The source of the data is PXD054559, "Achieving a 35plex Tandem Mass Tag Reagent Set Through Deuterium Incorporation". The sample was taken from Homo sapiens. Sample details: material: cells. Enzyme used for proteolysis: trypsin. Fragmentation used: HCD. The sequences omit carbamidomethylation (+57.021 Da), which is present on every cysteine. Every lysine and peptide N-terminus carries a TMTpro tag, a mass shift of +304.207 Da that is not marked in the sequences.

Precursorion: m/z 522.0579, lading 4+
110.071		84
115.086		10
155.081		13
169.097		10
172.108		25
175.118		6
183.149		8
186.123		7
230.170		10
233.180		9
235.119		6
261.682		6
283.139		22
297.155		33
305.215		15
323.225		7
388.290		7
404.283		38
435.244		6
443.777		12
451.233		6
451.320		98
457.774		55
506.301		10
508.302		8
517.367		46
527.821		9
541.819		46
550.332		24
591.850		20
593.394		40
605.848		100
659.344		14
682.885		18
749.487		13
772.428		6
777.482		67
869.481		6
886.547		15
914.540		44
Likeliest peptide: VLPYHPAQPGQAAK
Match confidence: 0.99
PTMs: only the fixed ones | Theoretical neutral mass: 2084.2028 Da | Cleavages seen: 11 of 13 | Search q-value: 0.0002 | Protein match: Chondroitin sulfate synthase 2 (CHPF, Q8IZ52) | Position in protein: 88-101 | Protein's organism: Homo sapiens | Measured neutral mass: 2084.202 Da | Residues the ladder does not order: P3-Y4, P9-G10
Annotated peaks:
mz,ion
451.320,y1+ +K
261.682,y2++ +A
593.394,y3+ +A
404.283,b1+ +V
517.367,b2+ +L
777.482,b4+ +PY
914.540,b5+ +H
457.774,b5++
506.301,b6++ +P
541.819,b7++ +A
605.848,b8++ +Q
682.885,b10++ +PG
749.487,a4+
886.547,a5+
155.081,int. PG
169.097,int. PA
235.119,int. HP
283.139,int. QPG
297.155,int. PAQ
451.233,int. PAQPG
110.071,immonium H
305.215,intact tag